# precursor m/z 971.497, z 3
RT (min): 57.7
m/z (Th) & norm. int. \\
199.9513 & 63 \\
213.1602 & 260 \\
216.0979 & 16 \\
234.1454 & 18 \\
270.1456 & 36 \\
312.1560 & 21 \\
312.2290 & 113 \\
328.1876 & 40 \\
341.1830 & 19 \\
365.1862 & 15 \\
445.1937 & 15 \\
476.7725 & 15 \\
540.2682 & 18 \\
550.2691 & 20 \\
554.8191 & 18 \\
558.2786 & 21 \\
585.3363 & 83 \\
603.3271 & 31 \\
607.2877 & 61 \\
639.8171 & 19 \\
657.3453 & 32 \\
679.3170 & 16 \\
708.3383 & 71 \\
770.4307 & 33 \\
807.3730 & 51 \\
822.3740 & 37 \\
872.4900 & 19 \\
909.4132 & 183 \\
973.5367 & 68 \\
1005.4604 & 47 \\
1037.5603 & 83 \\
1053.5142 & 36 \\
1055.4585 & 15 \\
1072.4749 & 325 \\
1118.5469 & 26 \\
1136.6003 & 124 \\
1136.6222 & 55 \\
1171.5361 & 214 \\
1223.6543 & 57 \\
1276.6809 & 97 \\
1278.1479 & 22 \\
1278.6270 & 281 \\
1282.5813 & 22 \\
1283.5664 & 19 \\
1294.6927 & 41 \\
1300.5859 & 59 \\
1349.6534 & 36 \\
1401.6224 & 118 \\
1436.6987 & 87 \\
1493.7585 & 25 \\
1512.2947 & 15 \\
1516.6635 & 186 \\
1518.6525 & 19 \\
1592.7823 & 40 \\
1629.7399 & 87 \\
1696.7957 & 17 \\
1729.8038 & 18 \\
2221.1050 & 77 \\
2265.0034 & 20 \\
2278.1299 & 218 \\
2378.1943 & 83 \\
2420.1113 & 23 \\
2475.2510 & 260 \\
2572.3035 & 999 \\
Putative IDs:
* ATPAPPVGPALGPH(+57.02)GVSAPQFVQQFNDR: 0.35
Neutral mass: 2911.469 Da
Peak annotations: 270.1456 b3 | 341.1830 b4 | 639.8171 y10++ | 679.3170 y5 | 807.3730 y6 | 1053.5142 y8 | 1278.1479 y24-NH3++ | 1278.6270 y10 | 1349.6534 y11 | 1436.6987 y12 | 1592.7823 y14 | 2378.1943 y22 | 2475.2510 y23 | 2572.3035 y24

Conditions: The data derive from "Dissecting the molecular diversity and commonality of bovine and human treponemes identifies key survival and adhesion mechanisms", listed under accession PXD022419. Sample details: organism: Treponema phagedenis; material: cell pellet. Peptides were generated by digestion with trypsin. MS/MS acquired on Q Exactive.